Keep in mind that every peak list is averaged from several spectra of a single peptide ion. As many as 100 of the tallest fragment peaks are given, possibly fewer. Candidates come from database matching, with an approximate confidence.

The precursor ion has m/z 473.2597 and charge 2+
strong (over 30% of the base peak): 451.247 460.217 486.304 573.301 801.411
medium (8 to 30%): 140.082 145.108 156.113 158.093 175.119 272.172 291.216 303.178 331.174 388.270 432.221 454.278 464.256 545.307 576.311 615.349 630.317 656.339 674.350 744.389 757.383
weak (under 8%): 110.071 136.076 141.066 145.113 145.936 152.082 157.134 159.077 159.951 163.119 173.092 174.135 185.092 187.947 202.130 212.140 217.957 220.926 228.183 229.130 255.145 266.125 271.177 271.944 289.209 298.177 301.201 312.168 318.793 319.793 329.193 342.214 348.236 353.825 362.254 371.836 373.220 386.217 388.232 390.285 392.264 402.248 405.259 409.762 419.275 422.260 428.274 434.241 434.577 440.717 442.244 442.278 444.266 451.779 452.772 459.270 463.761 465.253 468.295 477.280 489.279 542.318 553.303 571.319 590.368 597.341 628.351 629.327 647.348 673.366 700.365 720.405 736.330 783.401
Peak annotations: y_1 +R at 175.12, y_2 +P at 272.17, y_3 +T at 373.22, y_4 +I at 486.30, y_5 +E at 615.35, y_6 +E at 744.39, b_1 +(+144.10)-G at 202.13, b_2 +E at 331.17, b_3 +E at 460.22, b_4 +I at 573.30, b_5 +T at 674.35, y_1-NH3 at 158.09, y_2-NH3 at 255.15, y_4-H2O at 468.30, y_5-H2O at 597.34, b_5-H2O at 656.34, a_1 at 174.14, a_2 at 303.18, a_3 at 432.22, a_4 at 545.31, precursor-H2O²⁺ at 464.26, intact tag at 145.11
ID: (+144.10)-GEEITPR (high)
Elemental formula: C37[13C]3H68N11[15N]O14 | Calculated mass: 944.5049 Da | Explained intensity: 43% | Bonds covered: 6 of 6 | Source protein: Translationally-controlled tumor protein homolog (TCTP, Q8I3Z5) | Taxon: Plasmodium falciparum

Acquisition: Origin (species): Plasmodium falciparum. Fragmentation mode: HCD.